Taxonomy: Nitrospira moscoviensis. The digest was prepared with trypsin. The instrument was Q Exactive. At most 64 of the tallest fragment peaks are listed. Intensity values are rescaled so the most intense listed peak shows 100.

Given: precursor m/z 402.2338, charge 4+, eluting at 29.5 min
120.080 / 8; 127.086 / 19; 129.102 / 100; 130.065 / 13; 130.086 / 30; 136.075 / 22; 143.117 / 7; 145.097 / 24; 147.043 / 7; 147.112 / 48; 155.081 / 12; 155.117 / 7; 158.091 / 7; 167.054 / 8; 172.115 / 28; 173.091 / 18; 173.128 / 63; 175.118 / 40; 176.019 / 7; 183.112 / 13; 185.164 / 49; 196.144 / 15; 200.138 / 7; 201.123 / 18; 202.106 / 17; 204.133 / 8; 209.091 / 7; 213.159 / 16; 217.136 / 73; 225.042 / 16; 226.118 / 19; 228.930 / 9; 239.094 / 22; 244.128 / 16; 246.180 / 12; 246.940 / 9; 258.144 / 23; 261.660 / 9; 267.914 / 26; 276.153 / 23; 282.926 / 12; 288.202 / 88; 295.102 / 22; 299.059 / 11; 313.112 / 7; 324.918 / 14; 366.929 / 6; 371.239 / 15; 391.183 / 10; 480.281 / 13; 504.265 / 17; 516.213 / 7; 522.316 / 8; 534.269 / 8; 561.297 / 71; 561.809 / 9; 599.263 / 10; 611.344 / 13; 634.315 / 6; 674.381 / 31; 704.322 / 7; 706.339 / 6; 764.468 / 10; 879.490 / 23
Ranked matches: {"ATVIVDKN(+0.98)GKVAYVK": 0.98}
Molecular formula: C73H124N18O22
Explained intensity: 26%
From protein: Peroxiredoxin (bcp2, A0A0K2GIB3)
Residues: 121-135
Taxon: Nitrospira moscoviensis
Observed mass: 1604.906 Da
Order taken from the database: A1-T2, V3-I4, D6-K7, G9-V11, A12-Y13
Fragment matches:
ion	m/z
y1-H2O	129.10
y1	147.11
y1-NH3	130.09
a2	145.10
y8	879.49
immonium Y	136.08
b2	173.09
y4	480.28
y11²⁺	611.34
b2-H2O	155.08
y2	246.18
y7	764.47
y10²⁺	561.81